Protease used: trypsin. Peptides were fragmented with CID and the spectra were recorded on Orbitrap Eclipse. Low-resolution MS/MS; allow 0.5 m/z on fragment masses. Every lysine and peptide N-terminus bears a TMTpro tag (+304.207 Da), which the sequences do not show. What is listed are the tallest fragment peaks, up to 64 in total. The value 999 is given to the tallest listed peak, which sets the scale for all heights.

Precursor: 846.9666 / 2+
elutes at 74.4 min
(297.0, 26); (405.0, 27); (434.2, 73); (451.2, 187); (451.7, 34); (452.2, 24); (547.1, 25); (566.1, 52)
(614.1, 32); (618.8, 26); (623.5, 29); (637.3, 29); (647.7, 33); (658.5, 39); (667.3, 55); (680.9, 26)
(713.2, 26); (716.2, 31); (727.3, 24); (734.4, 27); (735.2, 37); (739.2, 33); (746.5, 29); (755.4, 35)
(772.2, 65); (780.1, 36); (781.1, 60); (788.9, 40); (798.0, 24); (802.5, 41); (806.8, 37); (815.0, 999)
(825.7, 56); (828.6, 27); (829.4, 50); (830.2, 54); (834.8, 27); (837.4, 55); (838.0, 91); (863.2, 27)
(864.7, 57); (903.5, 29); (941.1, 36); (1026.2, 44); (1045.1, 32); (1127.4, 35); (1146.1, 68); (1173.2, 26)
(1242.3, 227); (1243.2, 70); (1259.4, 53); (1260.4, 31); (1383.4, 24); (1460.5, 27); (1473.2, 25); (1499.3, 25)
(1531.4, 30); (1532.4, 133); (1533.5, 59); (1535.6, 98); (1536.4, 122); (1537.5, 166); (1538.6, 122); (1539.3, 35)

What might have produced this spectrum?
ELTSQYTDK
Confidence: 99%

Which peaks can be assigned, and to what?
y1 +K = 451.2 | y2 +D = 566.1 | y3 +T = 667.3 | y4 +Y = 830.2 | y8 = 1259.4 | b2 +EL = 547.1 | b4 +TS = 735.2 | b5 +Q = 863.2 | b6 +Y = 1026.2 | b7 +T = 1127.4 | b8 +D = 1242.3 | precursor-H2O++ = 838.0 | b8 isotope = 1243.2 | y8 isotope = 1260.4